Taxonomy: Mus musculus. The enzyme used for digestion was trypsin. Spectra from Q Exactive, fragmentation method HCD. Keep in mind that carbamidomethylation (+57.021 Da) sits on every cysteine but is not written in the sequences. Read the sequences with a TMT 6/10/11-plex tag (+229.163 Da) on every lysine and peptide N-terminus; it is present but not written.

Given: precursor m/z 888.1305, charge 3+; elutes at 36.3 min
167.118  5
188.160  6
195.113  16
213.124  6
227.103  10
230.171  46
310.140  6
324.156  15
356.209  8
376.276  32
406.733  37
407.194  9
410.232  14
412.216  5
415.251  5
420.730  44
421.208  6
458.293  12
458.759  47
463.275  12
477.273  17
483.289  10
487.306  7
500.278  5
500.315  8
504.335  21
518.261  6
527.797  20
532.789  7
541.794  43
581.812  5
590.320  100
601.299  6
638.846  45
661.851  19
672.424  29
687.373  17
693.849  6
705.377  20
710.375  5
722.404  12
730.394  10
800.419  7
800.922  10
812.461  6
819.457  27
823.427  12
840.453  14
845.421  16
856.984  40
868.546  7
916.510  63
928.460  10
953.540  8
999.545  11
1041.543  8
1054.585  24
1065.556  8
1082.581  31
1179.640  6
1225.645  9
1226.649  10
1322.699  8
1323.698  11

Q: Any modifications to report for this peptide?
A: Yes. Mods: oxidation on M14 and dioxidation on W17.

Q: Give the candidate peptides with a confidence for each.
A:
1. GGRPNEIEPPPPEM(ox)PPW(diox)QK: 0.90

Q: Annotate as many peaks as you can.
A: 376.276 = y1, 504.335 = y2, 722.404 = y3, 819.457 = y4, 410.232 = y4^2, 916.510 = y5, 458.759 = y5^2, 693.849 = y9^2, 500.315 = b3, 356.209 = b5^2, 840.453 = b6, 420.730 = b6^2, 953.540 = b7, 477.273 = b7^2, 1082.581 = b8, 541.794 = b8^2, 1179.640 = b9, 590.320 = b9^2, 638.846 = b10^2, 687.373 = b11^2, 800.419 = b13^2, 487.306 = y2-17, 705.377 = y3-17, 999.545 = y6-64, 1225.645 = y8-64, 1322.699 = y9-64, 661.851 = y9-64^2, 483.289 = b3-17, 823.427 = b6-17, 412.216 = b6-17^2, 1065.556 = b8-17, 532.789 = b8-18^2, 581.812 = b9-17^2, 812.461 = a6, 1054.585 = a8, 167.118 = internal-PP-28, 195.113 = internal-PP, 227.103 = internal-EP, 324.156 = internal-EPP, 421.208 = internal-EPPP, 518.261 = internal-PPPPE, 230.171 = intact tag, 800.922 = b13^2 M+1, 1226.649 = y8-64 M+1, 1323.698 = y9-64 M+1